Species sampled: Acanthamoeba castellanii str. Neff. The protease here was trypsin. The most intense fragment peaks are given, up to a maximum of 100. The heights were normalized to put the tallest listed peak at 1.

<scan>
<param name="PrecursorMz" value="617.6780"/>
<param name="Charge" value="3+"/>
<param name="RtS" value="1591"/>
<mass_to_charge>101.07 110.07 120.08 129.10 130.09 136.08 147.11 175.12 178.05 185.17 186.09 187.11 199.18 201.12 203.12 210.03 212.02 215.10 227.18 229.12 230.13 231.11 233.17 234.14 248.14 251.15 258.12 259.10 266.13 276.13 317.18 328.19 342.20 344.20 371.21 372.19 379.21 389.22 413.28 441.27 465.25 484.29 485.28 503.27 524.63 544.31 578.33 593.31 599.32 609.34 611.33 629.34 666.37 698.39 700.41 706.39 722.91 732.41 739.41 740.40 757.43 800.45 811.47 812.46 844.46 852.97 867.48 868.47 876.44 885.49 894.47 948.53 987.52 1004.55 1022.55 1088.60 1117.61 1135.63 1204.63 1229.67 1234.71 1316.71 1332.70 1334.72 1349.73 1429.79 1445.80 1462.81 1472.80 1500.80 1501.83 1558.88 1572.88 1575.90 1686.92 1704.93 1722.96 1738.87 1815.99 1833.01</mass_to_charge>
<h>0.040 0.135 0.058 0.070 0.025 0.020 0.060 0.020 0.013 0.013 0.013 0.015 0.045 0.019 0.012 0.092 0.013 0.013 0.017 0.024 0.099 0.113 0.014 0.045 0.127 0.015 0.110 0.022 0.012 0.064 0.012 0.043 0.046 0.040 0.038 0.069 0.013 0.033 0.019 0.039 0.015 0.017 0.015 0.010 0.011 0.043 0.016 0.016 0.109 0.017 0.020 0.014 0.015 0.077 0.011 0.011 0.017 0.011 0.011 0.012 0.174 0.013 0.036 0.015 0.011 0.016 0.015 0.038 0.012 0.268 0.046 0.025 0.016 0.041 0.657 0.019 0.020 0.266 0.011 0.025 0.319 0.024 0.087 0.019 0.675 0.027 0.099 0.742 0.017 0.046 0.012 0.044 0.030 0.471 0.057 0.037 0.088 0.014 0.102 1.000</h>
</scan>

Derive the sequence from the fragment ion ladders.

The precursor's neutral mass is 1850.012 Da, given m/z 617.6780 and charge 3+.

In the y series, reading runs from the C-terminus and begins at water plus a proton (19.018):
y1 147.11: +128.09 = K
y2 234.14: +87.03 = S
y 544.31: +310.17 = a stretch that the mass alone does not identify
y 700.41: +156.10 = R
y 757.43: +57.02 = G
y 885.49: +128.06 = Q
y 1022.55: +137.06 = H
y 1135.63: +113.08 = L/I
y 1234.71: +99.08 = V
y 1349.73: +115.02 = D
y 1462.81: +113.08 = L/I
y 1575.90: +113.09 = L/I
y 1722.96: +147.06 = F
Last y ion to whole peptide (MH+): 128.06 = Q

Here is the b series, read from the N-terminus and starting from a proton (1.007):
b2 276.13: +275.12 = possibly F + Q, or K + M(+15.99)
b3 389.22: +113.09 = L/I
b 1704.93: +1315.71 = a stretch that the mass alone does not identify
Mass difference, last b ion to MH+ minus H2O: 128.08 = K

So far the sequence reads QFLLDVLHQGR[gap 310.17]SK, with masses in place of the unread parts. Mass does not tell L from I, so L stands for either.

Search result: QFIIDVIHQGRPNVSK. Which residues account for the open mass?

PNV accounts for the 310.17 gap (calc. 310.164).
Whole peptide: calculated 1850.016 Da, measured 1850.012.

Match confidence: 99%
Fragment matches:
1462.81,y13
1349.73,y12
1022.55,y9
1575.90,y14
1234.71,y11
885.49,y8
1135.63,y10
757.43,y7
110.07,immonium H
248.14,a2
258.12,b2-H2O
599.32,b5-H2O
1445.80,y13-NH3
1722.96,y15
1332.70,y12-NH3
698.39,b6-H2O
129.10,y1-H2O
372.19,b3-NH3
276.13,b2
147.11,y1
120.08,immonium F
1686.92,b15-H2O
1500.80,b13-H2O
342.20,internal-IID
199.18,internal-II-CO
234.14,y2
328.19,internal-IDV
544.31,y5
101.07,a1
441.27,internal-IIDV
868.47,y8-NH3
371.21,b3-H2O
1704.93,b15
811.47,b7-H2O
389.22,b3
948.53,b8-H2O
130.09,y1-NH3
229.12,internal-ID
259.10,b2-NH3
201.12,internal-ID-CO
484.29,b4-H2O
722.91,y13-H2O++
227.18,internal-II
609.34,y11-NH3++
852.97,b15++
187.11,internal-VS
485.28,b4-NH3
867.48,y8-H2O
251.15,internal-IH
465.25,internal-DVIH
666.37,y12-H2O++
215.10,internal-DV
266.13,internal-HQ
700.41,y6